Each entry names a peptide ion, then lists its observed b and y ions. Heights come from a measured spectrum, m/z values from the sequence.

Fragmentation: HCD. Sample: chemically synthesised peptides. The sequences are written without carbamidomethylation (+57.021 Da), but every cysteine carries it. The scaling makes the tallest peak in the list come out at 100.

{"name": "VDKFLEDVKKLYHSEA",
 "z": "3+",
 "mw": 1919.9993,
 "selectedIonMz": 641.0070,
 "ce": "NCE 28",
 "peaks": [[215.103, 21, "b2"], [219.098, 4, "y2"], [306.130, 15, "y3"], [343.198, 10, "b3"], [424.213, 9, "b7^2+"], [443.188, 14, "y4"], [488.267, 15, "y8^2+"], [490.266, 17, "b4"], [537.795, 100, "b9^2+"], [595.314, 15, "y10^2+"], [601.843, 8, "b10^2+"], [603.350, 7, "b5"], [606.252, 10, "y5"], [658.385, 7, "b11^2+"], [659.836, 14, "y11^2+"], [716.378, 41, "y12^2+"], [719.336, 14, "y6"], [732.393, 9, "b6"], [739.916, 5, "b12^2+"], [789.912, 87, "y13^2+"], [808.446, 21, "b13^2+"], [847.431, 52, "y7"], [851.962, 8, "b14^2+"], [853.959, 40, "y14^2+"], [911.473, 32, "y15^2+"], [916.483, 3, "b15^2+"], [946.488, 8, "b8"], [975.526, 7, "y8"], [1074.594, 3, "y9"], [1189.621, 1, "y10"], [1318.664, 1, "y11"]]}

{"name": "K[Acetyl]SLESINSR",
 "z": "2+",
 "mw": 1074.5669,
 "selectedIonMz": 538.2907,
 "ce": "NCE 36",
 "peaks": [[175.119, 10, "y1"], [258.145, 38, "b2"], [262.151, 7, "y2"], [371.229, 19, "b3"], [376.194, 15, "y3"], [489.278, 13, "y4"], [500.271, 2, "b4"], [576.310, 75, "y5"], [705.353, 74, "y6"], [818.437, 99, "y7"], [905.469, 100, "y8"]]}

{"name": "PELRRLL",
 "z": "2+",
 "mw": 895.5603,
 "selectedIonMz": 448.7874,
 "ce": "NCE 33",
 "peaks": [[132.102, 16, "y1"], [227.103, 15, "b2"], [245.186, 5, "y2"], [279.198, 34, "y4^2+"], [326.698, 14, "b5^2+"], [335.740, 100, "y5^2+"], [383.240, 4, "b6^2+"], [400.261, 3, "y6^2+"], [401.287, 6, "y3"], [496.288, 7, "b4"], [765.473, 5, "b6"]]}

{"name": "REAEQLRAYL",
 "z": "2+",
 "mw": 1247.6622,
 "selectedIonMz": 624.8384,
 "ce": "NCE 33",
 "peaks": [[132.102, 43, "y1"], [286.151, 14, "b2"], [295.165, 29, "y2"], [442.241, 100, "b7^2+"], [477.759, 14, "b8^2+"], [486.231, 43, "b4"], [559.291, 57, "b9^2+"], [614.289, 57, "b5"], [727.373, 43, "b6"], [763.446, 43, "y6"], [892.489, 14, "y7"], [963.526, 57, "y8"], [1092.568, 71, "y9"]]}

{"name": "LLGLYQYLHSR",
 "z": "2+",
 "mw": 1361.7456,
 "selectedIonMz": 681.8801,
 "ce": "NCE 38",
 "peaks": [[175.119, 28, "y1"], [227.175, 63, "b2"], [262.151, 32, "y2"], [284.197, 97, "b3"], [338.182, 3, "y5^2+"], [397.281, 4, "b4"], [399.210, 39, "y3"], [483.743, 10, "y7^2+"], [512.294, 38, "y4"], [540.285, 3, "y8^2+"], [568.796, 4, "y9^2+"], [675.357, 66, "y5"], [803.416, 64, "y6"], [966.479, 100, "y7"], [1079.563, 13, "y8"], [1136.585, 99, "y9"], [1249.669, 9, "y10"]]}

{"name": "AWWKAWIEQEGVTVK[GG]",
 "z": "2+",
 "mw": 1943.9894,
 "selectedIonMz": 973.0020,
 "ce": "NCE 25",
 "peaks": [[258.124, 11, "b2"], [261.156, 85, "y1"], [360.224, 35, "y2"], [444.203, 13, "b3"], [461.272, 50, "y3"], [560.340, 6, "y4"], [572.298, 5, "b4"], [617.362, 15, "y5"], [643.335, 100, "b5"], [693.336, 5, "b11^2+"], [742.870, 5, "b12^2+"], [746.404, 14, "y6"], [829.414, 21, "b6"], [844.444, 24, "y13^2+"], [874.463, 10, "y7"], [942.498, 40, "b7"], [1003.505, 25, "y8"], [1071.541, 15, "b8"], [1116.589, 13, "y9"], [1199.600, 12, "b9"], [1302.669, 70, "y10"], [1328.642, 13, "b10"], [1373.706, 16, "y11"], [1484.732, 28, "b12"], [1501.801, 6, "y12"], [1585.780, 8, "b13"], [1684.848, 15, "b14"]]}

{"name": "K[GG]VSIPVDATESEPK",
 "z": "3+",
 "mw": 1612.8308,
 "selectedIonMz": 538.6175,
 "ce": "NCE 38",
 "peaks": [[147.113, 9, "y1"], [244.166, 79, "y2"], [320.195, 3, "b5^2+"], [342.214, 10, "b2"], [373.208, 2, "y3"], [429.246, 16, "b3"], [460.240, 21, "y4"], [536.761, 2, "y10^2+"], [542.330, 100, "b4"], [589.283, 16, "y5"], [639.382, 8, "b5"], [690.330, 20, "y6"], [738.451, 3, "b6"], [761.368, 12, "y7"], [853.478, 3, "b7"], [876.395, 28, "y8"], [975.463, 4, "y9"], [1072.516, 2, "y10"]]}